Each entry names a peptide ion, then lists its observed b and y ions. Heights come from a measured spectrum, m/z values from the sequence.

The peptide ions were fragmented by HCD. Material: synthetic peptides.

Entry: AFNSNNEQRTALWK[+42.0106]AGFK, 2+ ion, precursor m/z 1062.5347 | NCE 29
147.113=33 <y1>
294.181=37 <y2>
351.203=80 <y3>
422.240=100 <y4>
592.345=66 <y5>
673.826=8 <b12^2+>
778.425=50 <y6>
795.923=6 <y13^2+>
851.918=24 <b14^2+>
852.944=6 <y14^2+>
887.437=8 <b15^2+>
891.509=22 <y7>
896.460=24 <y15^2+>
915.948=10 <b16^2+>
953.482=32 <y16^2+>
962.546=8 <y8>
1063.594=22 <y9>
1162.524=6 <b10>
1219.695=5 <y10>
1233.561=19 <b11>
1346.645=75 <b12>
1532.724=49 <b13>
1702.830=31 <b14>
1773.867=23 <b15>

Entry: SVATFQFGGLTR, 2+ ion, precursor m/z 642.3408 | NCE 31
175.119=9 <y1>
187.108=100 <b2>
258.145=45 <b3>
276.167=10 <y2>
359.193=24 <b4>
389.251=4 <y3>
389.714=5 <y7^2+>
446.272=12 <y4>
463.248=13 <y8^2+>
503.294=71 <y5>
506.261=4 <b5>
513.772=3 <y9^2+>
549.291=6 <y10^2+>
634.320=3 <b6>
650.362=97 <y6>
778.421=83 <y7>
925.489=67 <y8>
1008.515=2 <b10>
1026.537=50 <y9>
1097.574=64 <y10>

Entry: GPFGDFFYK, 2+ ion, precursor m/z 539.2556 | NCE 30
147.113=17 <y1>
155.081=77 <b2>
302.150=11 <b3>
310.176=42 <y2>
359.171=3 <b4>
457.245=19 <y3>
462.219=3 <y7^2+>
474.198=6 <b5>
510.745=38 <y8^2+>
604.313=23 <y4>
621.267=4 <b6>
719.340=12 <y5>
768.335=3 <b7>
776.361=92 <y6>
923.430=100 <y7>

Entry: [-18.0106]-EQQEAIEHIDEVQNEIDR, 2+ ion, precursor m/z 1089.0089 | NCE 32
175.119=50 <y1>
240.098=19 <b2>
290.146=11 <y2>
368.156=67 <b3>
403.230=15 <y3>
497.199=100 <b4>
532.273=10 <y4>
568.236=89 <b5>
646.315=22 <y5>
681.320=22 <b6>
684.331=32 <y11^2+>
748.852=8 <y12^2+>
774.374=27 <y6>
805.394=8 <y13^2+>
810.363=6 <b7>
840.913=14 <y14^2+>
873.442=29 <y7>
905.434=7 <y15^2+>
947.422=33 <b8>
969.464=2 <y16^2+>
1002.485=37 <y8>
1060.506=12 <b9>
1117.512=80 <y9>
1175.533=13 <b10>
1230.596=56 <y10>
1304.575=13 <b11>
1367.655=61 <y11>
1403.644=7 <b12>
1496.698=47 <y12>
1531.702=3 <b13>
1609.782=12 <y13>
1680.819=7 <y14>

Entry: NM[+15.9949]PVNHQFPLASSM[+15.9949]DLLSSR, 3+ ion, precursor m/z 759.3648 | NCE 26
175.119=5 <y1>
262.086=63 <b2>
262.151=5 <y2>
349.183=16 <y3>
419.187=9 <b7^2+>
462.267=14 <y4>
462.726=5 <y8^2+>
492.721=19 <b8^2+>
506.242=9 <y9^2+>
541.248=12 <b9^2+>
541.761=9 <y10^2+>
575.351=12 <y5>
597.790=16 <b10^2+>
633.308=16 <b11^2+>
646.829=42 <y12^2+>
690.378=14 <y6>
709.309=5 <b6>
720.364=5 <y13^2+>
837.413=19 <y7>
909.944=7 <y16^2+>
924.445=19 <y8>
959.478=5 <y17^2+>
984.436=35 <b8>
1008.004=100 <y18^2+>
1011.478=42 <y9>
1081.522=14 <y19^2+>
1082.515=37 <y10>
1194.572=5 <b10>
1195.599=9 <y11>
1265.609=5 <b11>
1292.651=23 <y12>
1439.720=2 <y13>

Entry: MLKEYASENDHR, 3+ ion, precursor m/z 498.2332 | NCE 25
156.593=6 <y2^2+>
245.132=19 <b2>
271.128=12 <y4^2+>
312.178=31 <y2>
379.165=25 <y6^2+>
414.683=6 <y7^2+>
427.205=6 <y3>
496.215=12 <y8^2+>
541.248=31 <y4>
560.736=25 <y9^2+>
624.784=100 <y10^2+>
665.333=6 <b5>
670.290=12 <y5>
681.326=44 <y11^2+>
736.370=12 <b6>
757.322=25 <y6>

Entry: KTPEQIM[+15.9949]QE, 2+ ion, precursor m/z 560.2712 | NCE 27
148.060=23 <y1>
230.150=54 <b2>
276.119=53 <y2>
349.198=11 <b6^2+>
422.715=33 <b7^2+>
423.154=64 <y3>
456.245=17 <b4>
486.745=17 <b8^2+>
536.238=24 <y4>
584.304=26 <b5>
664.297=7 <y5>
697.388=77 <b6>
844.423=100 <b7>
890.392=73 <y7>
972.482=39 <b8>

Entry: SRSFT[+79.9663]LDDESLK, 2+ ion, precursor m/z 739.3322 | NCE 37
147.113=100 <y1>
260.197=43 <y2>
347.229=44 <y3>
476.271=35 <y4>
591.298=28 <y5>
819.409=8 <y7>

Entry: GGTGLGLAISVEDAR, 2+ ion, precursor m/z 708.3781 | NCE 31
175.119=7 <y1>
216.098=5 <b3>
246.156=32 <y2>
273.119=13 <b4>
361.183=8 <y3>
386.203=11 <b5>
443.225=5 <b6>
490.226=8 <y4>
556.309=4 <b7>
589.294=11 <y5>
627.346=7 <b8>
676.326=66 <y6>
740.430=2 <b9>
789.410=63 <y7>
860.447=93 <y8>
973.531=27 <y9>
1030.553=100 <y10>
1143.637=8 <y11>
1200.658=5 <y12>

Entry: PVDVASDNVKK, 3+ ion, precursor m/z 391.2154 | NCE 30
147.113=13 <y1>
197.128=25 <b2>
244.663=2 <y4^2+>
275.208=5 <y2>
312.155=100 <b3>
345.693=1 <y6^2+>
374.276=5 <y3>
411.224=87 <b4>
482.261=24 <b5>
488.319=24 <y4>
569.293=4 <b6>
603.346=20 <y5>
684.320=10 <b7>
690.378=24 <y6>
761.415=13 <y7>
860.484=2 <y8>

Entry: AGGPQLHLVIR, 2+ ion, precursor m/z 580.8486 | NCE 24
175.119=33 <y1>
288.203=22 <y2>
387.271=22 <y3>
488.309=67 <y8^2+>
500.355=22 <y4>
516.819=100 <y9^2+>
524.283=22 <b6>
545.330=44 <y10^2+>
637.414=67 <y5>
661.342=22 <b7>
750.498=22 <y6>
774.426=11 <b8>
873.494=11 <b9>
986.578=11 <b10>

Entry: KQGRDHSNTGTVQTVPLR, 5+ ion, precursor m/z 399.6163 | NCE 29
175.119=21 <y1>
193.132=8 <y3^2+>
288.203=8 <y2>
314.182=3 <b3>
361.176=2 <b10^3+>
361.688=1 <b6^2+>
385.256=100 <y3>
394.859=5 <b11^3+>
427.881=1 <b12^3+>
462.226=5 <b8^2+>
484.324=4 <y4>
504.250=2 <b14^3+>
512.750=2 <b9^2+>
541.260=12 <b10^2+>
585.372=9 <y5>
591.784=41 <b11^2+>
641.318=19 <b12^2+>
705.348=10 <b13^2+>

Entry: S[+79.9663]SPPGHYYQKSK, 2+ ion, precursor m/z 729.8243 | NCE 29
234.145=13 <y2>
362.240=4 <y3>
490.298=3 <y4>
554.283=5 <y9^2+>
602.809=100 <y10^2+>
646.325=19 <y11^2+>
653.362=5 <y5>
816.425=6 <y6>
953.484=3 <y7>
1010.505=3 <y8>
1107.558=37 <y9>
1225.504=2 <b10>

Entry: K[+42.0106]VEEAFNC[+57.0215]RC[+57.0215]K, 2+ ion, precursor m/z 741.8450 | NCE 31
147.113=1 <y1>
270.181=36 <b2>
307.143=4 <y2>
399.224=21 <b3>
463.245=2 <y3>
478.215=4 <y7^2+>
528.266=7 <b4>
542.737=2 <y8^2+>
599.304=2 <b5>
607.258=23 <y9^2+>
623.275=9 <y4>
656.792=11 <y10^2+>
737.318=22 <y5>
884.387=32 <y6>
955.424=43 <y7>
1084.466=39 <y8>
1176.547=4 <b9>
1213.509=100 <y9>
1312.577=17 <y10>